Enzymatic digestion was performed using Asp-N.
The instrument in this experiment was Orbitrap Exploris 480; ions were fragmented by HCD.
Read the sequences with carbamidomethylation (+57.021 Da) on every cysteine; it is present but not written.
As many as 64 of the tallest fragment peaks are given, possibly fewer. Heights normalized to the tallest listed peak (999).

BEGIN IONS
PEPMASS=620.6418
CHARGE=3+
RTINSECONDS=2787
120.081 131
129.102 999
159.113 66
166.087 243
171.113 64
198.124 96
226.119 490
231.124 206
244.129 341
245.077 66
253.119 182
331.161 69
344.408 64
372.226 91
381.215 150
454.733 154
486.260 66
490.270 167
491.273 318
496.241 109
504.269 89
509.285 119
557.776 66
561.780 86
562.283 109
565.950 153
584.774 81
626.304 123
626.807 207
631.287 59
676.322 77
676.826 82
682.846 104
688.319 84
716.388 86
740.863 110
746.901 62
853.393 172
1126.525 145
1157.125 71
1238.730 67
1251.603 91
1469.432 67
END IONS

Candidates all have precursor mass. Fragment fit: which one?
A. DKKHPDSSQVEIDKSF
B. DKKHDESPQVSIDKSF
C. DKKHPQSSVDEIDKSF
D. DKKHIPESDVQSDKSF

Option: C; peptide: DKKHPQSSVDEIDKSF. b and y ions that find a matching peak: 12 for A, 11 for B, 16 for C and 9 for D.

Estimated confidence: 0.99
Fragment annotation: imm F 120.08 | y1 166.09 | b2-H2O 226.12 | b2 244.13 | internal DE 245.08 | y2 253.12 | internal DKS 331.16 | b3 372.23 | y3 381.22 | b8 2+ 454.73 | internal EIDK 486.26 | b4-H2O 491.27 | y4 496.24 | b9 2+ 504.27 | b4 509.29 | b10 2+ 561.78 | b10 2+ 13C 562.28 | b11 2+ 626.30 | y12 2+ 676.32 | y12 2+ 13C 676.83 | b12 2+ 682.85 | b6-H2O 716.39 | y7 853.39 | y10 1126.53 | b11 1251.60